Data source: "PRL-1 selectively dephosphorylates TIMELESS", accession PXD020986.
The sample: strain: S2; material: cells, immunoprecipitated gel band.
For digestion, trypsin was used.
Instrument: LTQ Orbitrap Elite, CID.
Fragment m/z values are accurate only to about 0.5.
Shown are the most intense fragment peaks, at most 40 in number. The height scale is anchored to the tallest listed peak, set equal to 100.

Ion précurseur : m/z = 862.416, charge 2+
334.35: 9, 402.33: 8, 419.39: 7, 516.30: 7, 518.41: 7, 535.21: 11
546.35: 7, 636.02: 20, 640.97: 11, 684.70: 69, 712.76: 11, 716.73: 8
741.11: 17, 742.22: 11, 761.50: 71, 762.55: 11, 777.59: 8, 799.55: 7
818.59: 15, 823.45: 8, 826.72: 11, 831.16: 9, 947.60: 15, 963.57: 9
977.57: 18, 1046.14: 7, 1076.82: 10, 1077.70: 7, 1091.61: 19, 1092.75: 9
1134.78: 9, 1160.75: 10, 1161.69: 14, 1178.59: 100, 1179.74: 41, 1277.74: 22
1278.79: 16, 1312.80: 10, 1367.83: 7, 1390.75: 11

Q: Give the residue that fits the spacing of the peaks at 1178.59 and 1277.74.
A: The residue mass of valine (V) is 99.07, which matches the gap of 99.15.

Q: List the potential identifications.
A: YGILVSNDTPEC(+57.02)LSR - 99%

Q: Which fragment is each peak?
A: 334.35 b_3; 419.39 a_4; 761.50 y_6; 762.55 y_6 13C; 963.57 b_9; 977.57 y_8; 1091.61 y_9; 1092.75 y_9 13C; 1161.69 a_11 or y_10-NH3; 1178.59 y_10; 1179.74 y_10 13C; 1277.74 y_11; 1278.79 y_11 13C; 1390.75 y_12

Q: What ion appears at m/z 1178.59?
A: Assignment for m/z 1178.59: y_10, i.e. the last 10 residues (SNDTPECLSR), charge 1+.

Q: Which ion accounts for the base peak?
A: The ion y_10 gives the peak at m/z 1178.59; it corresponds to the last 10 residues (SNDTPECLSR), charge 1+.

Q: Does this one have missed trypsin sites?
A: None present.

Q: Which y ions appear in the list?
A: y6, y8, y9, y10, y11 and y12.